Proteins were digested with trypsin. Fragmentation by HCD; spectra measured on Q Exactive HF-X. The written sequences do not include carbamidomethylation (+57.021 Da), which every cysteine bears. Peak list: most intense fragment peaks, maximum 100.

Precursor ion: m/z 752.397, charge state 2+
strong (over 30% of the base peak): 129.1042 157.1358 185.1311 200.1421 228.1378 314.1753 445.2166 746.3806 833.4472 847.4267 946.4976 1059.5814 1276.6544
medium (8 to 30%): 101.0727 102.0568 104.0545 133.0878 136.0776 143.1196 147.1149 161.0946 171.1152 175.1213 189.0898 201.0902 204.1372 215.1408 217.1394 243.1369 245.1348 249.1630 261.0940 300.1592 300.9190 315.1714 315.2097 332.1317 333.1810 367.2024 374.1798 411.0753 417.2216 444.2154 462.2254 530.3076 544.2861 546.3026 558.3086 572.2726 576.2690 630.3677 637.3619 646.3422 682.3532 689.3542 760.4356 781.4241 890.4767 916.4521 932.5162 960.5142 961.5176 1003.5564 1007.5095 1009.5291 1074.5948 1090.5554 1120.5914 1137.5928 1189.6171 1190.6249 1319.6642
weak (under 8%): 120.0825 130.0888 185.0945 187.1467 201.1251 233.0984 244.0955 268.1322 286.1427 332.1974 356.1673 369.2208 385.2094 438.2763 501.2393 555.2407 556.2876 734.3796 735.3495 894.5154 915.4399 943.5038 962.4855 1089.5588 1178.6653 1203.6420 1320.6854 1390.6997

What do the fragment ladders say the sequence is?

The precursor ion (m/z 752.397, charge 2+) has a neutral mass of 1502.779 Da.

y ladder as read from the C-terminus, with water plus a proton (19.018) as the base:
y1 147.1149: +128.0971 = K
y2 204.1372: +57.0223 = G
y3 333.1810: +129.0438 = E
y4 462.2254: +129.0444 = E
y5 576.2690: +114.0436 = N
y6 689.3542: +113.0852 = L/I
y7 746.3806: +57.0264 = G
y8 847.4267: +101.0461 = T
y9 946.4976: +99.0709 = V
y10 1059.5814: +113.0838 = L/I
y11 1190.6249: +131.0435 = M
y12 1319.6642: +129.0393 = E
y13 1390.6997: +71.0355 = A
Remainder from the last y ion to MH+: 113.09 = L/I

b series read N-terminus first; origin at a proton (1.007):
b2 185.1311: +184.1238 = a gap that may be A + L/I (this step gives no order)
b3 314.1753: +129.0442 = E
b4 445.2166: +131.0413 = M
b5 558.3086: +113.0920 = L/I

The peptide that matches is IAEMIVTGLNEEGK, with a calculated mass of 1502.765 Da. Telling L from I takes more than these masses.

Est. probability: 0.99
Matched peaks: 102.0568 is imm E | 104.0545 is imm M | 129.1042 is y1-18 | 130.0888 is y1-17 | 143.1196 is internal GL-28 | 147.1149 is y1 | 157.1358 is a2 | 171.1152 is internal GL | 185.1311 is b2 | 200.1421 is internal LN-28 | 201.0902 is internal AE | 201.1251 is internal VT | 204.1372 is y2 | 217.1394 is internal MI-28 | 228.1378 is internal LN | 233.0984 is internal EM-28 | 244.0955 is internal NE | 245.1348 is internal MI | 261.0940 is internal EM | 314.1753 is b3 | 315.1714 is y3-18 | 332.1317 is internal AEM | 333.1810 is y3 | 356.1673 is internal EMI-18 | 374.1798 is internal EMI | 417.2216 is a4 | 444.2154 is y4-18 | 445.2166 is b4 | 462.2254 is y4 | 530.3076 is a5 | 558.3086 is b5 | 576.2690 is y5 | 689.3542 is y6 | 746.3806 is y7 | 847.4267 is y8 | 946.4976 is y9 | 1059.5814 is y10 | 1190.6249 is y11 | 1319.6642 is y12 | 1390.6997 is y13